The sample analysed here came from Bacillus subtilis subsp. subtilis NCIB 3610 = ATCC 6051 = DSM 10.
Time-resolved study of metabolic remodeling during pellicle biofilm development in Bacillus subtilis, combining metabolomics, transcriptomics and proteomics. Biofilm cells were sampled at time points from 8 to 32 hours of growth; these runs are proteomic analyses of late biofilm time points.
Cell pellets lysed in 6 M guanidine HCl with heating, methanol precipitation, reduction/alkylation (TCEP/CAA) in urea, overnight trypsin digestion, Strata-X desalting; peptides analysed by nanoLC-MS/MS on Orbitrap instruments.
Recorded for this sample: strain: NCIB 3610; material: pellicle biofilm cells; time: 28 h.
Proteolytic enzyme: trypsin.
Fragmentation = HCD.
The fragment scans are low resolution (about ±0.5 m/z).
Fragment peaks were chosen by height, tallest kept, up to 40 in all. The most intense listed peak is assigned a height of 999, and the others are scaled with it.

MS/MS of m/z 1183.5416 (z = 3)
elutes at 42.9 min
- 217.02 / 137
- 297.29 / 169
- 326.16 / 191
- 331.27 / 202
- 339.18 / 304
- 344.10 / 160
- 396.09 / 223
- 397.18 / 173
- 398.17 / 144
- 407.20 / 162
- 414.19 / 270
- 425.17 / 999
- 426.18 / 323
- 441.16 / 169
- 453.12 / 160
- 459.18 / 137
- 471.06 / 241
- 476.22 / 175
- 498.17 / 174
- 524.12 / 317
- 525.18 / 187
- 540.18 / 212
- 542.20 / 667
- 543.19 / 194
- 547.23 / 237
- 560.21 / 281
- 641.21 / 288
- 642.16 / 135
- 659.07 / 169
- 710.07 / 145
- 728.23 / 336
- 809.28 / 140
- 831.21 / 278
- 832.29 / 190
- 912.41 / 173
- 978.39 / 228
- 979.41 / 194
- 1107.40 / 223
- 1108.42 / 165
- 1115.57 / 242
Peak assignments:
* 217.02 = b(2)
* 407.20 = y(3)-H2O
* 425.17 = y(3)
* 426.18 = y(3) isotope
* 471.06 = b(6)-H2O
* 540.18 = y(4)
* 542.20 = b(7)-H2O
* 543.19 = b(7)-H2O isotope
* 560.21 = b(7)
* 641.21 = b(8)-H2O
* 642.16 = b(8)-H2O isotope
* 728.23 = b(9)-H2O
* 831.21 = y(7)
* 832.29 = y(7) isotope
* 978.39 = y(8)
* 1107.40 = y(9)
* 1108.42 = y(9) isotope
Call: TDGGTGAVSVPIQHASTFHQSSFEEFGAYDYSR
Probability: 90%
Other candidates: -
Modified residues: none
Monoisotopic mass: 3547.5917 Da
Protein's organism: Bacillus subtilis
Precursor neutral mass: 3547.603 Da